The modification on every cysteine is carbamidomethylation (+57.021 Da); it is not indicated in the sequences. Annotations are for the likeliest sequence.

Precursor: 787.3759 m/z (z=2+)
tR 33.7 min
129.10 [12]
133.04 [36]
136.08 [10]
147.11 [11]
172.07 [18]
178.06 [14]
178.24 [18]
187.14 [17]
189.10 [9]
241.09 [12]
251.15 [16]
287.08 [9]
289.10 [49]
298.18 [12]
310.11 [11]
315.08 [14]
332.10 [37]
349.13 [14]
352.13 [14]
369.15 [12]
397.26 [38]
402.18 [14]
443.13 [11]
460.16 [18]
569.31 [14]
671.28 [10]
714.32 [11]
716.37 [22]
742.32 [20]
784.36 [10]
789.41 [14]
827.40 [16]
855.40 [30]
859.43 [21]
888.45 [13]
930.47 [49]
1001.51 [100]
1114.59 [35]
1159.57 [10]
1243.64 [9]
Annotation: 147.11 is y1 +K | 397.26 is y3 +HI | 569.31 is y5 +GD | 716.37 is y6 +F | 859.43 is y7 +E[Methyl] | 930.47 is y8 +A | 1001.51 is y9 +A | 1114.59 is y10 +I | 172.07 is b2 +GN | 332.10 is b3 +C | 460.16 is b4 +Q | 714.32 is b13(2+) | 129.10 is y1-18 | 315.08 is b3-17 | 443.13 is b4-17 | 251.15 is internal HI | 289.10 is internal CQ | 310.11 is internal GDH | 402.18 is internal CQI | 133.04 is imm. C(cam)
Peptide matches:
* GNCQIAAE[Methyl]FGDHIK | 90%
Elemental formula: C67H104N20O22S | Monoisotopic mass: 1572.7355 Da | Measured neutral mass: 1572.737 Da | Order not fixed by the main ion series: G1-N2, G10-D11, H12-I13

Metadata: This sample is of Prevotella intermedia ATCC 25611 = DSM 20706 origin. Recorded for this sample: strain: ATCC 25611; medium: brain-heart infusion and tryptic soy broth with hemin, vitamin K and cysteine; time: 24 h growth. Digestion of the proteins employed trypsin. MS instrument: Orbitrap Fusion Lumos.